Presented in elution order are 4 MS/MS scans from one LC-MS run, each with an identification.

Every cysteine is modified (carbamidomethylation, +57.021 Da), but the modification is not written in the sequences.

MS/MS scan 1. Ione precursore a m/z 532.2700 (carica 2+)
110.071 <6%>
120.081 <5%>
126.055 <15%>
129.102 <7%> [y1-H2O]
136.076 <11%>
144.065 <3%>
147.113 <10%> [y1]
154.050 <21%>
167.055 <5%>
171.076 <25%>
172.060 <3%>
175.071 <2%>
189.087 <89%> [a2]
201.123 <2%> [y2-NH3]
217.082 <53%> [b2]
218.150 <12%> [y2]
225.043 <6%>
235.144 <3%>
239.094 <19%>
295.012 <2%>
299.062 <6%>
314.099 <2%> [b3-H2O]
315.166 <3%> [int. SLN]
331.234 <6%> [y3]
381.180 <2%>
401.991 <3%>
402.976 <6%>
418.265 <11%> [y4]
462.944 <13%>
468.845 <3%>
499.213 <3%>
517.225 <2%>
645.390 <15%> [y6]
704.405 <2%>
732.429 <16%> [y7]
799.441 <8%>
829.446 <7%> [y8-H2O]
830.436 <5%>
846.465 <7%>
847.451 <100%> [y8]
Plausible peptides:
- SEN[Deamidated]SLNSIAK | 85%
- SENSLNSIAK picked at isotope +1 | 5%
Either deamidation, or the instrument picked a heavier isotope.
Mods: deamidation on N3
Formula: C43H74N12O19
Bond coverage: 7 of 9

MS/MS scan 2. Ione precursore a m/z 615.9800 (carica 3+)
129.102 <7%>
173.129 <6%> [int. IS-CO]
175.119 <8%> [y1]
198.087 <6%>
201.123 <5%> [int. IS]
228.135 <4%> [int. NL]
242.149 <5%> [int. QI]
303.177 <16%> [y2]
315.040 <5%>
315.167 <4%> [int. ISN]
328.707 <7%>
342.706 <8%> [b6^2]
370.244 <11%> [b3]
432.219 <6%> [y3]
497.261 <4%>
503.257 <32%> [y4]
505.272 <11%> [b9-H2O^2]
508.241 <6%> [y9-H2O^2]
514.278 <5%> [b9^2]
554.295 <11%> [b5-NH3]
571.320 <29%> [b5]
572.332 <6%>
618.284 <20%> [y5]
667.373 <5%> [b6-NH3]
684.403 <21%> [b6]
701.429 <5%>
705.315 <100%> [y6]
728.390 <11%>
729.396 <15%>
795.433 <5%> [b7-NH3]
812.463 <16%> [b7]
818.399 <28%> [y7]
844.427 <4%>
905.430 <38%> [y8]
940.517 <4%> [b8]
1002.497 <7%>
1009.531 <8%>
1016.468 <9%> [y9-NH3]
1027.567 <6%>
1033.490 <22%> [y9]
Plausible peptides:
- KQISNLQQSISDAEQR picked at isotope +1 | 90%
Mods: none
Formula: C75H129N25O29
Bond coverage: 12 of 15

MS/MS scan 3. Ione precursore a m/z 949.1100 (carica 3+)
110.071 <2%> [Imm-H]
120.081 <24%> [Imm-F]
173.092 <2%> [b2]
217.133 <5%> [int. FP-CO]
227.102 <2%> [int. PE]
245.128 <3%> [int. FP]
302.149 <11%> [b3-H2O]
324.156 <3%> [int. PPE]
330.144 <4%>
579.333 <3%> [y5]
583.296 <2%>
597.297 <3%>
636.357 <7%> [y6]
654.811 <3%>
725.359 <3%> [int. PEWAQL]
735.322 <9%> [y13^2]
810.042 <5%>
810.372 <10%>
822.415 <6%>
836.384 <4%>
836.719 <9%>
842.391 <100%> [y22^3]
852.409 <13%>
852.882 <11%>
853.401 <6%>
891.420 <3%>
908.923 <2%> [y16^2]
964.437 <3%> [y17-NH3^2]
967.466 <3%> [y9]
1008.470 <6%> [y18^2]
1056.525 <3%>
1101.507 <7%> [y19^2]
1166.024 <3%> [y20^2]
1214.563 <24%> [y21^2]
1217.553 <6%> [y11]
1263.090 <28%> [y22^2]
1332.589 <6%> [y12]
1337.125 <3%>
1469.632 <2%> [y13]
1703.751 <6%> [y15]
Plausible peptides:
- ATFPPEWAQLPHHDSYDSEGPHGLR picked at isotope +1 | 90%
Mods: none
Formula: C128H178N36O39
Bond coverage: 14 of 24

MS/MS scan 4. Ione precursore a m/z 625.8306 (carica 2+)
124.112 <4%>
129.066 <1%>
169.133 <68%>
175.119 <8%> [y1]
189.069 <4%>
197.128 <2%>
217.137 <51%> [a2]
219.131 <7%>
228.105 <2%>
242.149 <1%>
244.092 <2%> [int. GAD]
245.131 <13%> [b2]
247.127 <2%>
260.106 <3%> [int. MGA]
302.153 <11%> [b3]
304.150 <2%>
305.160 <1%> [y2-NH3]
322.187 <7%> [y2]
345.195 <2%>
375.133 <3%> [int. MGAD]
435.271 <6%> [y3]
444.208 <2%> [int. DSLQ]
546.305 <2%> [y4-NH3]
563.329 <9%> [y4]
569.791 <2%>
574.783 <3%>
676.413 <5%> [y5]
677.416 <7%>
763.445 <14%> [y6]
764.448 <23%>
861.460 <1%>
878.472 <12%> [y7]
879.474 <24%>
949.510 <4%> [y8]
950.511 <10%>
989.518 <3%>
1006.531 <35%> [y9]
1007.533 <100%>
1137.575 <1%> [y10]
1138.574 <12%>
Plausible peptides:
- LMGADSLQLFR | 99%
Mods: none
Formula: C55H91N15O16S
Bond coverage: 10 of 10

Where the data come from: The sample was prepared from Homo sapiens. The protease here was trypsin. Precursors were fragmented using HCD.